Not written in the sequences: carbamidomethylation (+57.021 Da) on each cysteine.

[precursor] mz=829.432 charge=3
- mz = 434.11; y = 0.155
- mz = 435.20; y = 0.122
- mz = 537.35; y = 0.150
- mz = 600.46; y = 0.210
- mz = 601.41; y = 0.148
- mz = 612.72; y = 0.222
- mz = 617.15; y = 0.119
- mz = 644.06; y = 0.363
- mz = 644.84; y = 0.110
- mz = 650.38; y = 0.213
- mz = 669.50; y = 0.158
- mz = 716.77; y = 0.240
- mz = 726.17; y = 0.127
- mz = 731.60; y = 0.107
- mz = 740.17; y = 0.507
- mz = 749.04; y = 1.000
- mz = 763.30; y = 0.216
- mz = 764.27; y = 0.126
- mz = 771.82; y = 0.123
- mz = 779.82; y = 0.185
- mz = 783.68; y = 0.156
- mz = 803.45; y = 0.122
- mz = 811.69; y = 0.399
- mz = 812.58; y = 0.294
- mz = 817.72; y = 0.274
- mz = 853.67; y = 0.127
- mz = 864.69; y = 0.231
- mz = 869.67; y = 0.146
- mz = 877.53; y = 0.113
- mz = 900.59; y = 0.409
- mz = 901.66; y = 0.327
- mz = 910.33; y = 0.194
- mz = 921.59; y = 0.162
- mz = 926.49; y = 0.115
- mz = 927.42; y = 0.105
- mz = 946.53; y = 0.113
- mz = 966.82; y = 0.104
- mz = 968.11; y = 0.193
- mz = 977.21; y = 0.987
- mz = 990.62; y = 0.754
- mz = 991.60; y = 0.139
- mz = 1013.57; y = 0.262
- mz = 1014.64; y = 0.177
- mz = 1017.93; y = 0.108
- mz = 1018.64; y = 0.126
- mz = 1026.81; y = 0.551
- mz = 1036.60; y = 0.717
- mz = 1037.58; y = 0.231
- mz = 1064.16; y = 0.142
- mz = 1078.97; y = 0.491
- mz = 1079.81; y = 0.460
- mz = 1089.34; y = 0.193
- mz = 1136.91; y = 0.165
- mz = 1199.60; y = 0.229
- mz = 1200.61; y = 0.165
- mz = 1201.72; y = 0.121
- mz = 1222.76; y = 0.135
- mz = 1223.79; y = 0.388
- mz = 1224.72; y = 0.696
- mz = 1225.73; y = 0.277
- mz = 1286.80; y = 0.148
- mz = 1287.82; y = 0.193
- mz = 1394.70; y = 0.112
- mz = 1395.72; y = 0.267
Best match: VDGYVTNKLPLSYN(deam)GTIIDQFK - 0.98
PTMs: deamidation on N14 | Chemical formula: C114H176N26O36 | Share of listed intensity explained: 47% | Bond coverage: 15 of 21 | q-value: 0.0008 | From protein: Aminopeptidase PepS (pepS, A0A0H3K9D2) | Location: 266-287 | Protein's organism: Staphylococcus aureus | Residues the ladder does not order: V1-D2, G3-Y4, P10-L11, D19-K22
Peak identities: 749.04 [y13²⁺]; 977.21 [y17²⁺]; 990.62 [b9]; 1036.60 [y9]; 1026.81 [y18²⁺]; 811.69 [b15²⁺]; 644.06 [y11²⁺]; 1037.58 [y9 isotope]; 864.69 [y7]; 1199.60 [y10]; 763.30 [y6]; 650.38 [y5]; 1287.82 [b12]; 1136.91 [y20²⁺]; 921.59 [y8]; 783.68 [b14²⁺]; 537.35 [y4]; 1286.80 [y11]; 869.67 [y15²⁺]; 991.60 [b9 isotope]; 726.17 [b13²⁺]; 853.67 [b16-H2O²⁺]; 764.27 [y6 isotope]; 926.49 [y16²⁺]; 877.53 [b8]

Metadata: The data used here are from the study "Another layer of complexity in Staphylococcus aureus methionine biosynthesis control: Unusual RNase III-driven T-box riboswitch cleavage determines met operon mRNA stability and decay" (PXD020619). Material from Staphylococcus aureus subsp. aureus str. Newman was analysed. Proteins were cut into peptides with trypsin. Tandem mass spectra were obtained by CID. Expect fragment mass errors of up to 0.5 m/z.